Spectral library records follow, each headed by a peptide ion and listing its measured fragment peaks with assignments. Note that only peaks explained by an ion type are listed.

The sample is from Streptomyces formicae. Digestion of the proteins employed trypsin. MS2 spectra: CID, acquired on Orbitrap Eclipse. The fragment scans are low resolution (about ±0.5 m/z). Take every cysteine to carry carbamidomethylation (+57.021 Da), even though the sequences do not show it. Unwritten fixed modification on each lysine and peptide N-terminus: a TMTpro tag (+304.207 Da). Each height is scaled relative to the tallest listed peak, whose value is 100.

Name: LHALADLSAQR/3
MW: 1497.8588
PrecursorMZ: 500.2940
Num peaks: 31
175.11 3 y1
278.18 60 b2(2+)
303.15 4 y2
313.74 100 b3(2+)
356.20 19 y3-H2O
370.24 75 b4(2+)
374.23 14 y3
405.76 57 b5(2+)
418.27 18 b1
461.25 42 y4
462.24 7 y4 isotope
463.25 84 b6(2+)
472.85 6 y9(2+)
494.35 13 precursor-H2O(3+)
519.84 18 b7(2+)
555.38 20 b2
556.39 4 b2 isotope
563.33 10 b8(2+)
574.35 25 y5
575.31 5 y5 isotope
626.42 7 b3
662.86 6 b10(2+)
672.34 4 y6-NH3
689.37 51 y6
690.33 10 y6 isotope
760.39 67 y7
761.43 19 y7 isotope
873.56 26 y8
874.52 7 y8 isotope
944.57 7 y9
945.52 3 y9 isotope
Conf.: 99%

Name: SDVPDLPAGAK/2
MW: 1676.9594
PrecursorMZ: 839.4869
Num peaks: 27
392.26 3 b1
451.35 17 y1
507.25 65 b2
508.28 4 b2 isotope
522.38 7 y2
578.31 3 a3
579.44 15 y3
606.43 67 b3
747.52 60 y5
818.49 70 b5
819.45 8 b5 isotope
830.48 14 precursor-H2O(2+)
860.59 59 y6
861.54 13 y6 isotope
931.53 49 b6
932.54 5 b6 isotope
975.59 3 y7
1072.65 100 y8
1073.62 11 y8 isotope
1099.66 11 b8
1128.62 3 a9
1156.63 5 b9
1171.73 40 y9
1172.64 7 y9 isotope
1227.69 16 b10
1228.67 3 b10 isotope
1286.75 6 y10
Conf.: 99%

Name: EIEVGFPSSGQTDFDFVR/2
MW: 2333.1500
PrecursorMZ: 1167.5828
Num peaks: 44
406.25 3 a1
421.21 14 y3
434.22 13 b1
547.37 8 b2
648.41 3 a3
676.39 34 b3
683.45 25 y5
684.38 2 y5 isotope
747.50 4 a4
775.52 32 b4
798.42 3 y6
832.49 23 b5
899.46 4 y7
979.53 67 b6
1084.49 9 y9
1135.55 2 a8
1145.55 3 b8-H2O
1232.66 2 b9-H2O
1258.56 4 y11
1307.70 2 b10
1337.62 6 y12-H2O
1355.66 100 y12
1356.60 20 y12 isotope
1435.74 3 b11
1502.74 19 y13
1503.68 2 y13 isotope
1536.76 2 b12
1541.81 2 y14-H2O
1559.72 69 y14
1560.68 11 y14 isotope
1633.78 2 b13-H2O
1640.83 2 y15-H2O
1651.84 28 b13
1652.88 4 b13 isotope
1658.81 28 y15
1659.71 7 y15 isotope
1769.82 4 y16-H2O
1787.82 20 y16
1788.86 6 y16 isotope
1798.88 3 b14
1900.93 19 y17
1901.88 4 y17 isotope
1913.88 21 b15
1914.82 3 b15 isotope
Conf.: 99%

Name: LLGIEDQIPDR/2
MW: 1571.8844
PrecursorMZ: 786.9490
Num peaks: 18
370.17 12 y3-NH3
387.20 14 y3
390.27 11 a1
418.27 41 b1
419.31 15 b1 isotope
531.36 28 b2
588.40 16 b3
611.28 21 y5-NH3
628.39 100 y5
701.54 10 b4
743.35 20 y6
830.53 15 b5
945.57 85 b6
1042.50 22 y9
1073.64 11 b7
1155.65 23 y10
1186.75 24 b8
1398.72 8 b10
Conf.: 99%

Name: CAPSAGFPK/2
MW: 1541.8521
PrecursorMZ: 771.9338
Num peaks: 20
451.36 15 y1
465.24 32 b1
508.30 11 a2
536.29 40 b2
548.41 99 y2
692.41 9 a4
702.40 17 b4-H2O
752.46 23 y4
762.99 77 precursor-H2O(2+)
791.45 16 b5
823.51 9 y5
848.44 13 b6
910.52 9 y6
967.49 19 a7
995.51 100 b7
996.47 11 b7 isotope
1007.61 75 y7
1008.53 9 y7 isotope
1078.60 27 y8
1079.56 7 y8 isotope
Conf.: 99%